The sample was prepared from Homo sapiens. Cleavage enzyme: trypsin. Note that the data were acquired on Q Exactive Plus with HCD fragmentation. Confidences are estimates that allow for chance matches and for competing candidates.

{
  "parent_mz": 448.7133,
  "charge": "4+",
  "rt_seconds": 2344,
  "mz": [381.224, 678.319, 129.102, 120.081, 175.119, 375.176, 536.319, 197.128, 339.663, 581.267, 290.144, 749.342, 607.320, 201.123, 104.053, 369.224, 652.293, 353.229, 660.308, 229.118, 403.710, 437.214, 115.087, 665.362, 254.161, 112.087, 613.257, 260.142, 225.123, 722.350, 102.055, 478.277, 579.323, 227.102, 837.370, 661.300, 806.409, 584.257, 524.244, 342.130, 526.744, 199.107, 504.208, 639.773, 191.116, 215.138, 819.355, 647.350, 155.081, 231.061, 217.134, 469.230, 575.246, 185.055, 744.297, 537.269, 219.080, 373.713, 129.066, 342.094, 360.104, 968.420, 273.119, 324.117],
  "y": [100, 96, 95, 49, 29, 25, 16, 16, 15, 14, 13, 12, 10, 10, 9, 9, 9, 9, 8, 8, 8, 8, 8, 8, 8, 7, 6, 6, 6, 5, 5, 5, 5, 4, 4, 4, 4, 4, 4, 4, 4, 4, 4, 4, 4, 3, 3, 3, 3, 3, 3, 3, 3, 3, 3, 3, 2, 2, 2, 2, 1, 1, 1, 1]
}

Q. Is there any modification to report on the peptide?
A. Modifications to report: none.

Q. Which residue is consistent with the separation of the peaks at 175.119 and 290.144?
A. A residue mass of 115.027, that of aspartate (D), matches the observed gap of 115.025.

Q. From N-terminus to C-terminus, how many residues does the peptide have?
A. 15 residues.

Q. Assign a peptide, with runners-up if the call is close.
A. ELRPEDDMKPGSFDR (0.99)

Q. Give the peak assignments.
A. 102.055 is a(1), 104.053 is imm(M), 112.087 is imm(R-NH3), 120.081 is imm(F), 155.081 is internal-PG, 175.119 is y(1), 191.116 is b(3)-H2O++, 199.107 is internal-PE-CO, 215.138 is a(2), 225.123 is b(2)-H2O, 227.102 is internal-PE, 231.061 is internal-DD, 254.161 is internal-RP, 260.142 is internal-MK, 273.119 is y(2)-NH3, 290.144 is y(2), 324.117 is internal-PED-H2O, 339.663 is y(6)++, 342.094 is internal-EDD-H2O, 342.130 is internal-PED, 360.104 is internal-EDD, 381.224 is b(3)-H2O, 403.710 is y(7)++, 437.214 is y(3), 469.230 is y(8)++, 478.277 is b(4)-H2O, 504.208 is internal-PGSFD, 524.244 is y(4), 526.744 is y(9)++, 575.246 is y(10)-H2O++, 581.267 is y(5), 584.257 is y(10)++, 607.320 is b(5)-H2O, 639.773 is y(11)-H2O++, 660.308 is y(6)-H2O, 678.319 is y(6), 722.350 is b(6)-H2O, 806.409 is y(7), 837.370 is b(7)-H2O, 968.420 is b(8)-H2O

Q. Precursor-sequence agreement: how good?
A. The error is -0.9 ppm, given a calculated m/z of 448.7137.

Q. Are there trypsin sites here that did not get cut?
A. There are none.